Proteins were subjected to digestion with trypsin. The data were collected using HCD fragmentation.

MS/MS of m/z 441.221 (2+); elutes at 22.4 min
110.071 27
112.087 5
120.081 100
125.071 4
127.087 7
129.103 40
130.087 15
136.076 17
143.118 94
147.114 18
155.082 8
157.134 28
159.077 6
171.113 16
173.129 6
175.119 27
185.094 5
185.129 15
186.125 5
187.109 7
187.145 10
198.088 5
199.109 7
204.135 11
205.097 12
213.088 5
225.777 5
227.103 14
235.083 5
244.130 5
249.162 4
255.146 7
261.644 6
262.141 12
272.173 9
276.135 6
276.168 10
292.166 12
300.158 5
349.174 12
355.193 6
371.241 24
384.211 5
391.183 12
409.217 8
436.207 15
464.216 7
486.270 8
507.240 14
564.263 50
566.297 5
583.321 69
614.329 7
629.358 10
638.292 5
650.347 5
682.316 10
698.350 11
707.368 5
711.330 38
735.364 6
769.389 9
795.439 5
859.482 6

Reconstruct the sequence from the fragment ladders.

Neutral precursor mass: 880.427 Da, from m/z 441.221 at charge 2+.

y ladder, read from the C-terminal end, beginning with water plus a proton (19.018):
y1 147.114: +128.096 = K
y2 262.141: +115.027 = D
y3 349.174: +87.033 = S
y4 436.207: +87.033 = S
y5 507.240: +71.033 = A
y6 564.263: +57.023 = G
y7 711.330: +147.067 = F
MH+ exceeds the last y ion by 170.10, corresponding to a gap that fits A + V, or G + L/I (order open)

Putting the steps together: [gap 170.10]FGASSDK. This is not a full sequence.

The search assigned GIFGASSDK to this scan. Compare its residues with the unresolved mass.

170.10 Da is GI, whose residues add up to 170.106.
Total: 880.429 Da calculated, 880.427 Da from the precursor.

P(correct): 99%
Fragment ions: 120.081 is imm. F | 129.103 is y1-H2O | 130.087 is y1-NH3 | 143.118 is a2 | 147.114 is y1 | 159.077 is AS internal | 171.113 is b2 | 205.097 is FG internal | 244.130 is y2-H2O | 262.141 is y2 | 276.135 is FGA internal | 349.174 is y3 | 436.207 is y4 | 507.240 is y5 | 564.263 is y6 | 711.330 is y7